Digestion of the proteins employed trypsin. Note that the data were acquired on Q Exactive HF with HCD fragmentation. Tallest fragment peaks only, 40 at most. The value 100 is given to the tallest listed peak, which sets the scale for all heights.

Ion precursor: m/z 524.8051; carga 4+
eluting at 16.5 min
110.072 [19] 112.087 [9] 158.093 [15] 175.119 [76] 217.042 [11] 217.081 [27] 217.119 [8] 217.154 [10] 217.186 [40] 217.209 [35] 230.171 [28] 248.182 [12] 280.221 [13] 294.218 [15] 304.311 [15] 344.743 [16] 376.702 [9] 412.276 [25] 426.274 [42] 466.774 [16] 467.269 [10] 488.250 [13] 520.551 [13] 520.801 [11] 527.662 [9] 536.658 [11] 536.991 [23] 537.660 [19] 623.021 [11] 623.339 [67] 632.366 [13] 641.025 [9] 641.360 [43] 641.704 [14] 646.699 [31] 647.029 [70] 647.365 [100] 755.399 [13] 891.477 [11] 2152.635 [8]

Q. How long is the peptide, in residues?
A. The peptide has 12 residues.

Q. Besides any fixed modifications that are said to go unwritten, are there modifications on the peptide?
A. Yes. Mods: a TMT 6/10/11-plex tag on the N-terminus, a TMT 6/10/11-plex tag on K1 and a TMT 6/10/11-plex tag on K8.

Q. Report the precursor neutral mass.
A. Applying (m/z − 1.00728) × 4 yields 2095.191 Da.

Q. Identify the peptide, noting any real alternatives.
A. [TMT6plex]-K[TMT6plex]TYPSESK[TMT6plex]PSER, 99%

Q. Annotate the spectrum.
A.
- 112.087: immonium R-NH3
- 158.093: y1-NH3
- 175.119: y1
- 230.171: tag ion
- 294.218: b1++
- 344.743: b2++
- 426.274: b3++
- 466.774: y6++
- 488.250: y4
- 520.551: precursor-NH3++++
- 520.801: precursor-NH3++++ isotope
- 536.991: b8+++
- 623.339: y9++
- 641.360: b11+++
- 755.399: y11++

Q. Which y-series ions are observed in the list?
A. y1, y4, y6, y9 and y11.